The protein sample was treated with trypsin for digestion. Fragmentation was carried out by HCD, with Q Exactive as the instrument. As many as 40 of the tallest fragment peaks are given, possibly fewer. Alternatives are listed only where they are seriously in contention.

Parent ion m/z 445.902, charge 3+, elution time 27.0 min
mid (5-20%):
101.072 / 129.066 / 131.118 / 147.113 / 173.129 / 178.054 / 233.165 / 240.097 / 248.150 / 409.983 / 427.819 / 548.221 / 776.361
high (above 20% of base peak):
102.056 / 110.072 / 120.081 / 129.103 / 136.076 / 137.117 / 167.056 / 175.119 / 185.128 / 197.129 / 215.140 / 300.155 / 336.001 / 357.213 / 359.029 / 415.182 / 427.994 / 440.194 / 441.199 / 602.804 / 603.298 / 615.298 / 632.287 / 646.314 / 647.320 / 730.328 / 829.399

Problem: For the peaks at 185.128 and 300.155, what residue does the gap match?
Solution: Gap: 115.027 | Match: aspartate (D) | Residue mass: 115.027

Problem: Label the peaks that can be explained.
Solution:
101.072: Imm-Q
102.056: Imm-E
185.128: y1
300.155: y2
415.182: y3
602.804: y10-H2O++
603.298: y10-NH3++
615.298: y5
730.328: y6
829.399: y7

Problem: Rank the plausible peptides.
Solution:
1. IQEK[Label:13C(6)15N(2)]VDSIDDR[Label:13C(6)15N(4)] - 99%

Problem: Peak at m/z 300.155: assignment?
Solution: m/z 300.155 is assigned as y2, that is, the last 2 residues (DR), charge 1+.